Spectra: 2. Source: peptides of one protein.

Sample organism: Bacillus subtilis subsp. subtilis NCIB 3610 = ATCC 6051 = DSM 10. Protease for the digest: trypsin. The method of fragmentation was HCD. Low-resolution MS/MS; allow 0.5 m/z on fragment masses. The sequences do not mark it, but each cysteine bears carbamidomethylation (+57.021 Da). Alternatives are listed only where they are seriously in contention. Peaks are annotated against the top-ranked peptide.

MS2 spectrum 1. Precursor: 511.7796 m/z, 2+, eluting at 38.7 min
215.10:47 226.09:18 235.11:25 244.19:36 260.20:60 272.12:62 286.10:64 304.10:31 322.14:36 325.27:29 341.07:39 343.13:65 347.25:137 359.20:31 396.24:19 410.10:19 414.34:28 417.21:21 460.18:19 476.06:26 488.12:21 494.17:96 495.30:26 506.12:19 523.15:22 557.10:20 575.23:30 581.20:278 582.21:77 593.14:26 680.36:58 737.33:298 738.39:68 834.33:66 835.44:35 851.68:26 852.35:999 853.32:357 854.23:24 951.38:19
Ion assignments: 260.20: y2; 347.25: y3; 494.17: y4; 581.20: y5; 680.36: y6; 737.33: y7; 852.35: y8; 286.10: b3; 343.13: b4; 834.33: y8-18; 325.27: b4-18; 495.30: y4 13C; 582.21: y5 13C; 738.39: y7 13C; 853.32: y8 13C
Sequence: AVDGVSFSLK (0.99)

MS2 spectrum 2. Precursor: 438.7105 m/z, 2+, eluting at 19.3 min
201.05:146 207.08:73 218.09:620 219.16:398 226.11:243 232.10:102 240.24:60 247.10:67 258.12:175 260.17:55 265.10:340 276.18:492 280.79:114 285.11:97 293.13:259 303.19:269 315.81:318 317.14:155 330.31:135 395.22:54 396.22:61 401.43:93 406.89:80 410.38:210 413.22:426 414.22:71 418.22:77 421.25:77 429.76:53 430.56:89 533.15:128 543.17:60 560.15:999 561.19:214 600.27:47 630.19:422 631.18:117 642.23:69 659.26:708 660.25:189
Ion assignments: 276.18: y2; 413.22: y3; 560.15: y4; 280.79: y4^2; 659.26: y5; 330.31: y5^2; 410.38: y6^2; 218.09: b2; 317.14: b3; 258.12: y2-18; 395.22: y3-18; 396.22: y3-17; 543.17: y4-17; 201.05: b2-17; 429.76: prec-18^2; 414.22: y3 13C; 561.19: y4 13C; 660.25: y5 13C
Sequence: GCVFHTR (0.99)

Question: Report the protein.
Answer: Oligopeptide transport ATP-binding protein AppF (appF, P42065).

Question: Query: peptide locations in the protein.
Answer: AVDGVSFSLK (35-44), GCVFHTR (293-299).

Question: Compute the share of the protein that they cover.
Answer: Covered residues: 17/329 (5%).